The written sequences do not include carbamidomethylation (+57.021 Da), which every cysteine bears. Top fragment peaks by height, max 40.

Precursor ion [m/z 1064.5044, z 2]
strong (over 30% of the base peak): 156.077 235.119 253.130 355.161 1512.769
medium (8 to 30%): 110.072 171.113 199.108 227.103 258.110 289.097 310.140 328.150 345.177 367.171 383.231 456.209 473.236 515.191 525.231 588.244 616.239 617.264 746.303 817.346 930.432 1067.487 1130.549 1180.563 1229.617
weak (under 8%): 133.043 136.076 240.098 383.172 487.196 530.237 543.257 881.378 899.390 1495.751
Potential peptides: {"TPEQCPSVVSLLAESYNPH": "99%"}
Mods: only the fixed ones; Precursor mass error: -0.0 ppm; Explained intensity: 90%; Source protein: 26S proteasome non-ATPase regulatory subunit 1 (LOC118267453, A0A2H1W0Q6); Measured neutral mass: 2126.994 Da
Fragment assignments: 253.130 y2; 156.077 y1; 235.119 y2-18; 1512.769 y14; 355.161 internal PEQ; 456.209 b4; 199.108 b2; 171.113 a2; 328.150 b3; 817.346 y7; 617.264 y5; 1130.549 y10; 110.072 H immonium; 616.239 b5; 1229.617 y11; 227.103 internal PE; 515.191 internal PEQC; 310.140 b3-18; 367.171 y3; 930.432 y8; 1067.487 b10-18; 289.097 internal QC; 383.231 internal PSVV; 1180.563 b11-18; 588.244 a5; 258.110 internal EQ; 133.043 C(cam) immonium; 530.237 y4; 881.378 b8-18; 240.098 internal EQ-18; 1495.751 y14-17; 899.390 b8; 136.076 Y immonium

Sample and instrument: Species listed for the study: Spodoptera frugiperda and Trichoplusia ni. The sample: strain: Sf21; material: cells; extract: tryptic peptides, high pH reversed-phase prefractionated; method: MaxQuant Andromeda peak list, HCD FTMS. Protease: trypsin. Fragment peaks have been charge-reduced to 1+ wherever their charge could be determined.